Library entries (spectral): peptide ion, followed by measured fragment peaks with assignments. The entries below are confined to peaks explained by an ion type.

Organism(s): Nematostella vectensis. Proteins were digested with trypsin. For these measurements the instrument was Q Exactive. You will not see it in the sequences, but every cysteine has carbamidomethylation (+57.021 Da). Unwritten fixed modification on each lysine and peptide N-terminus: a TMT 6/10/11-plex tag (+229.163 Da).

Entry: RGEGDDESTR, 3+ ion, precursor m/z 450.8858
(102.055 | 332) <immonium E>,
(112.087 | 242) <immonium R-NH3>,
(158.092 | 218) <y1-NH3>,
(175.118 | 814) <y1>,
(193.638 | 146) <b1++>,
(230.169 | 498) <cleaved tag>,
(259.139 | 94) <y2-NH3>,
(276.166 | 117) <y2>,
(286.670 | 136) <b3++>,
(363.197 | 396) <y3>,
(426.264 | 145) <b2-NH3>,
(474.229 | 115) <y4-H2O>,
(492.240 | 421) <y4>,
(529.240 | 140) <b8-H2O++>,
(555.307 | 150) <b3-NH3>,
(607.265 | 377) <y5>,
(612.326 | 150) <b4-NH3>,
(727.353 | 91) <b5-NH3>,
(744.381 | 771) <b5>,
(779.313 | 87) <y7>,
(859.408 | 999) <b6>,
(960.454 | 136) <a7>,
(988.450 | 342) <b7>,
(1075.480 | 102) <b8>
Estimated confidence: 99%

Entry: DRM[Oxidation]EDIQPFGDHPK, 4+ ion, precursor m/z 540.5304
(101.071 | 82) <immonium Q>,
(102.055 | 27) <immonium E>,
(110.071 | 915) <immonium H>,
(120.081 | 42) <immonium F>,
(217.133 | 57) <internal-PF-CO>,
(230.169 | 237) <cleaved tag>,
(245.127 | 25) <internal-PF>,
(251.152 | 31) <b2++>,
(302.148 | 24) <internal-PFG>,
(376.274 | 273) <y1>,
(417.176 | 132) <internal-PFGD>,
(473.301 | 63) <a2>,
(473.327 | 999) <y2>,
(503.246 | 33) <b6++>,
(554.232 | 23) <internal-PFGDH>,
(610.385 | 92) <y3>,
(782.428 | 23) <y5>,
(828.401 | 225) <b5-CH4SO>,
(892.400 | 117) <b5>,
(1026.554 | 91) <y7>,
(1069.541 | 60) <b7-CH4SO>,
(1133.540 | 138) <b7>,
(1166.597 | 37) <b8-CH4SO>,
(1313.665 | 25) <b9-CH4SO>,
(1370.692 | 29) <b10-CH4SO>,
(1485.712 | 316) <b11-CH4SO>,
(1549.711 | 109) <b11>,
(1622.773 | 43) <b12-CH4SO>
Estimated confidence: 99%